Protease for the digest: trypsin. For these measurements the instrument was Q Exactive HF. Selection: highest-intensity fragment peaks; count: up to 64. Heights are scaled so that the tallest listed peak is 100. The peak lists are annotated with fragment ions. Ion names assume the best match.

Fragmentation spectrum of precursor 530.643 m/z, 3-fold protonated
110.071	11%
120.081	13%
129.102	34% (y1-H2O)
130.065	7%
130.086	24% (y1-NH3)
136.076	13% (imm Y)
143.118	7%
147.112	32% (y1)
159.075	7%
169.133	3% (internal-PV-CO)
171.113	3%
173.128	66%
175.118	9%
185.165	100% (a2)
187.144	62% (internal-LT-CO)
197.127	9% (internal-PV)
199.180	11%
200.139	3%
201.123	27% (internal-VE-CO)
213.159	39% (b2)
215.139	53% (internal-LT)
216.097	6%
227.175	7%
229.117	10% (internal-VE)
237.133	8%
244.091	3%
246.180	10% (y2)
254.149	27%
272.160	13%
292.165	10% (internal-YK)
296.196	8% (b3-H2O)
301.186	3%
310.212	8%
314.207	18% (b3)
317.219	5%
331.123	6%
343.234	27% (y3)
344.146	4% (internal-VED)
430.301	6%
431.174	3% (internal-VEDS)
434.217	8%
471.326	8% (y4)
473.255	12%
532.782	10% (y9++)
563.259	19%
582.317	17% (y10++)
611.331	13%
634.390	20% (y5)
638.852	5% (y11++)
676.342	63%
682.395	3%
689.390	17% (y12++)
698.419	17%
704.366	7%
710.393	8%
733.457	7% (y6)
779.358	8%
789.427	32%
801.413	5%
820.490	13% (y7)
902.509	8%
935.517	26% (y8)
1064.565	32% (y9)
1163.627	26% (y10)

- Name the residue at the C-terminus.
  Residue: lysine (K).

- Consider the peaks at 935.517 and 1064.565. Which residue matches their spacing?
  The interval measures 129.048 and matches glutamate (E), residue mass 129.043.

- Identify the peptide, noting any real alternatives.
  VLTLVEDSVYKPVK
Confidence: high

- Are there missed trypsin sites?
  No, none.

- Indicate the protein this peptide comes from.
  26S proteasome non-ATPase regulatory subunit 1 (100114985, A0A7M7LUF2), residues 946 to 959.

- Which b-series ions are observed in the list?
  b2 and b3.